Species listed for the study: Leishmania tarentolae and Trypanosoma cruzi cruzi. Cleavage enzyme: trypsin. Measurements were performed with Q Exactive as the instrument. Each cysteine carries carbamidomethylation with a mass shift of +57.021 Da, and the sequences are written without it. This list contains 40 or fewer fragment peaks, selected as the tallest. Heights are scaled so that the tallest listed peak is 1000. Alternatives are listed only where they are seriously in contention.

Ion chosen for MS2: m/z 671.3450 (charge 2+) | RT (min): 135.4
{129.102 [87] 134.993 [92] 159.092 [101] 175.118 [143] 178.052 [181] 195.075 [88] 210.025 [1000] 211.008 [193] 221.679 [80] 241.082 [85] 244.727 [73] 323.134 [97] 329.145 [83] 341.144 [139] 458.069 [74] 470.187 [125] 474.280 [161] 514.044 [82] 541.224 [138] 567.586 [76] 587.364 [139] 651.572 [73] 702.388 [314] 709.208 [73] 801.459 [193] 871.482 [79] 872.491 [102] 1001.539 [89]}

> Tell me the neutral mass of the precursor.
Using (m/z − 1.00728) × 2, the mass is 1340.675 Da.

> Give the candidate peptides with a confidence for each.
(-17.03)-QTQEAVDIWLR
Confidence in the match: near certain
Other contenders: nothing close

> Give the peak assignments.
imm W (159.092); y1 (175.118); b2-H2O (195.075); b3-H2O (323.134); int QEA (329.145); b3 (341.144); b4 (470.187); y3 (474.280); b5 (541.224); y4 (587.364); y5 (702.388); y6 (801.459); y7 (872.491); y8 (1001.539)

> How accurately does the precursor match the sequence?
Error +2.2 ppm vs. calculated m/z 671.3435.